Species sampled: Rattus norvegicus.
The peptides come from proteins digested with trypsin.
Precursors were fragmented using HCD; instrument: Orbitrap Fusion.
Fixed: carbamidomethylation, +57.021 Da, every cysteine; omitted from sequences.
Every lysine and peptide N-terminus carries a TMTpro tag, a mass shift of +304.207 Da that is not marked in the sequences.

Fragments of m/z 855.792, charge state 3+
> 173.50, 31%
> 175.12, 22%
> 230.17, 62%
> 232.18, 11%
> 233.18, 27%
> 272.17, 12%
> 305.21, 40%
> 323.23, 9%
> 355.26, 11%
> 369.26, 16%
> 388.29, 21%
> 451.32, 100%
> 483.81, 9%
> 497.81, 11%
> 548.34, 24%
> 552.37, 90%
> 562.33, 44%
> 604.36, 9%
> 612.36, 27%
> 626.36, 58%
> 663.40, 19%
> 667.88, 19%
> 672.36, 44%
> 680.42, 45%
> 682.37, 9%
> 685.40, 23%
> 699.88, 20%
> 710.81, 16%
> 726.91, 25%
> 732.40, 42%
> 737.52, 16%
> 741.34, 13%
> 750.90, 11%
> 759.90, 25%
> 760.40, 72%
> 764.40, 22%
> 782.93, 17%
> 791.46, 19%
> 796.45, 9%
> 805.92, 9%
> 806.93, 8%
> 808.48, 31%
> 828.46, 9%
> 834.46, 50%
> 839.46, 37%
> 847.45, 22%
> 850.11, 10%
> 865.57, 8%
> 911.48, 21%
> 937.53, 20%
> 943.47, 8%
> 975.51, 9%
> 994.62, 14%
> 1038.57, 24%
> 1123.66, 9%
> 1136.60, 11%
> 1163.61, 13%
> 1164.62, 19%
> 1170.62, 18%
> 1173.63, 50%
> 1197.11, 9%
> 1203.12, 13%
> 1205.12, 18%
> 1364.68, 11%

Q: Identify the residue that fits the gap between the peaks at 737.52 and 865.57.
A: The residue matching the gap of 128.05 is glutamine (Q), residue mass 128.06.

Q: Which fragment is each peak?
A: y1 (451.32), y2 (552.37), b5²⁺ (626.36), precursor-CH4SO³⁺ (834.46), y3 (680.42), b4²⁺ (562.33), intact tag (305.21), y4 (808.48), y6 (1038.57), b7²⁺ (764.40), y5 (937.53), b6²⁺ (699.88), y4-NH3 (791.46), y3-NH3 (663.40), b1 (737.52), b1²⁺ (369.26), b3 (994.62), b3²⁺ (497.81), precursor-NH3³⁺ (850.11), b4 (1123.66), b8-H2O²⁺ (805.92), b2 (865.57), b10²⁺ (943.47)

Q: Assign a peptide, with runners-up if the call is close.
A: KQEEQM(+15.99)ETEQQTK, probability 99%

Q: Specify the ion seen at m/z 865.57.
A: The peak at m/z 865.57 is assigned to b2, which represents the first 2 residues (KQ), charge 1+.

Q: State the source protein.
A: PC4 and SFRS1-interacting protein (Psip1, Q812D1), residues 315 to 327.

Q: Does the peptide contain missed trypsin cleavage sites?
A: n = 1; after K1.